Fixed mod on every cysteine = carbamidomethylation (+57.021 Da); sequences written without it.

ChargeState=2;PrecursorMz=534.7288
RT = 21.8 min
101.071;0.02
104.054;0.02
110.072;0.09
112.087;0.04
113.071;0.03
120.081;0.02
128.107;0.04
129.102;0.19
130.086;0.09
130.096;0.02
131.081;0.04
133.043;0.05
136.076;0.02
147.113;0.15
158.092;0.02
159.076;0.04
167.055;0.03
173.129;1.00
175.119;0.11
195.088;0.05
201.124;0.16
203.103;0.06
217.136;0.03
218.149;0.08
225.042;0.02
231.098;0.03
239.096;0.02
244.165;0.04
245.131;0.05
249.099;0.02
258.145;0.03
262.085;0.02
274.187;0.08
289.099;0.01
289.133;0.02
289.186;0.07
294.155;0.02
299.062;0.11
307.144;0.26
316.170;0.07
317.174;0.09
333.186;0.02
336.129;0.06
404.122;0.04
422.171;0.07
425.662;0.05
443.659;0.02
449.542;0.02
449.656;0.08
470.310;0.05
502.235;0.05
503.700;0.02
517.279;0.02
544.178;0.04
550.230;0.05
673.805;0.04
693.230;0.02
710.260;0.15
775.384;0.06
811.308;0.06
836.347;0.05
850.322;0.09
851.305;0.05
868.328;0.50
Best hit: SLGTCQDCK
Confidence in the match: very strong
PTMs: only the fixed ones; Chemical formula: C40H69N13O17S2; Theoretical neutral mass: 1067.4376 Da; Precursor mass error: +5.1 ppm; Intensity explained: 64%; From protein: Ubiquitin carboxyl-terminal hydrolase 33 (USP33, Q8TEY7)
Assignments: y1 at 147.113, y2 at 307.144, y3 at 422.171, y4 at 550.230, y5 at 710.260, y6 at 811.308, y7 at 868.328, b2 at 201.124, b3 at 258.145, y1-H2O at 129.102, y1-NH3 at 130.086, y2-H2O at 289.133, y5-NH3 at 693.230, y7-H2O at 850.322, y7-NH3 at 851.305, y7-H2O^2 at 425.662, a2 at 173.129, int. GT-CO at 131.081, int. GT at 159.076, int. TC at 262.085, int. CQ at 289.099, int. CQD at 404.122, immonium Q at 101.071, immonium C(cam) at 133.043

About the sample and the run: The material is from Homo sapiens. Conditions of this sample: material: cell line; strain: OVCA433. For digestion, trypsin was used. Fragmentation = HCD.